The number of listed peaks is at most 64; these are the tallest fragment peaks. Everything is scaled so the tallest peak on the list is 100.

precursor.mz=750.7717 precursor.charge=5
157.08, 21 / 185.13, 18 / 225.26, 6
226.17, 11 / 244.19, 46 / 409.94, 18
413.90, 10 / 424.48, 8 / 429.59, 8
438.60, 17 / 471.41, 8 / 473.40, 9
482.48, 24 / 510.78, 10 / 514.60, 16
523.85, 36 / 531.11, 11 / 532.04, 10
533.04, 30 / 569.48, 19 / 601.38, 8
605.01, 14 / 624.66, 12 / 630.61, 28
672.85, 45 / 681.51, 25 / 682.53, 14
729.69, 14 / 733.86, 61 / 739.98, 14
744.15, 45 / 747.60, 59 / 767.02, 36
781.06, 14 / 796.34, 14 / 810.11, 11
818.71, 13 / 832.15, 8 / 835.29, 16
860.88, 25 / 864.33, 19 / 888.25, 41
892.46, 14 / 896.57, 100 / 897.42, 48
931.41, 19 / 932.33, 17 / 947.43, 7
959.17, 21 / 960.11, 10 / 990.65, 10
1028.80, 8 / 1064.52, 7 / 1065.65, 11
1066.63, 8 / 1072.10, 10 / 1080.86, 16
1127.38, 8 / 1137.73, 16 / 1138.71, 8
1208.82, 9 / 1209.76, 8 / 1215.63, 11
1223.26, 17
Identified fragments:
157.08  a2 or b3++
185.13  b2
226.17  y2-H2O
244.19  y2
409.94  y7++
471.41  y4
482.48  b9++
533.04  b10++
569.48  y10++
605.01  y11++
630.61  b18+++
681.51  y6
682.53  y6 isotope
744.15  y21+++
818.71  y7
888.25  b17++ or y17++
896.57  y26+++
931.41  y18++
959.17  y28+++
990.65  y9
1064.52  b10
1080.86  b21++
1137.73  y10
1138.71  y10 isotope
1208.82  y11
1209.76  y11 isotope
Shortlist:
1. SPQN(deam)SHSHSTPSSSVRPNSPSPTALAFGDHPIVQPK (likely, 75%)
2. SPQ(deam)NSHSHSTPSSSVRPNSPSPTALAFGDHPIVQPK (unlikely, 10%)
3. SPQNSHSHSTPSSSVRPN(deam)SPSPTALAFGDHPIVQPK (unlikely, 5%)
These differ only in where the modification sits.
Observed mass: 3748.822 Da

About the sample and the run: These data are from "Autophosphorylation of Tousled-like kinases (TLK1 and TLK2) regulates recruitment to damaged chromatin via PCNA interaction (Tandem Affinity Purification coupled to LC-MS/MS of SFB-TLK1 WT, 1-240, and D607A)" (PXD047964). The sample derives from Homo sapiens. The sample: strain: HEK293T; material: cells; treatment: tandem affinity purification with SFB-TLK1 bait; extract: streptavidin and S-protein affinity purified complexes. enzyme=trypsin. The peptides were measured on Orbitrap Fusion Lumos. Fragment tolerance: 0.5 m/z.